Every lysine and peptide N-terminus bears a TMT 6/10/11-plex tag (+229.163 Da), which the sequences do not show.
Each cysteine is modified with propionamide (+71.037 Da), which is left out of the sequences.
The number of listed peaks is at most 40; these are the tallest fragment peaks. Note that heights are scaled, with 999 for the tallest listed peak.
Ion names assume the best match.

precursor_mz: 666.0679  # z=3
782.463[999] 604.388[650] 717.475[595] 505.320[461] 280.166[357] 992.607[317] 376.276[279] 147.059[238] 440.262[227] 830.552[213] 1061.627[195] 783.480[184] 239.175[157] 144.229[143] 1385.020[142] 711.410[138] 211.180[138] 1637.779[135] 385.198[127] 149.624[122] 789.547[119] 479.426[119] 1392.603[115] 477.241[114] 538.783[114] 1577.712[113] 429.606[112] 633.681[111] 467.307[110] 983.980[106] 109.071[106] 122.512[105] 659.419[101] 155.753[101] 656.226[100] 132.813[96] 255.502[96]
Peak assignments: 376.276 -> y1 +K, 505.320 -> y2 +E, 604.388 -> y3 +V, 717.475 -> y4 +I, 830.552 -> y5 +I, 782.463 -> b6, 992.607 -> b8 +PL
Sequence: DVPLGAPLCIIVEK (99%)
Modifications: only the fixed ones | Elemental formula: C86[13C]8H160N18[15N]2O24S | Calculated mass: 1995.1844 Da | Precursor mass error: -1.3 ppm | Share of listed intensity explained: 46% | Backbone bonds with an ion: 7 of 13 | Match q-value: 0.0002 | Protein: Dihydrolipoyllysine-residue acetyltransferase component of pyruvate dehydrogenase complex, mitochondrial (Dlat, Q8BMF4) | Position in protein: 282-295 | Order taken from the database: D1-A6, P7-L8

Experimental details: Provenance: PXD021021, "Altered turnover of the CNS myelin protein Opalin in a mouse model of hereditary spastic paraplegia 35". Sampled organism(s): Mus musculus. The sample: material: brain myelin; mixed conditions: wild type and FA2H knockout at 6, 13 and 17 months. Digestion: trypsin. Source instrument: LTQ Orbitrap Velos. These are deconvoluted peaks, so an ion of higher charge, the precursor included, can appear at its 1+ m/z.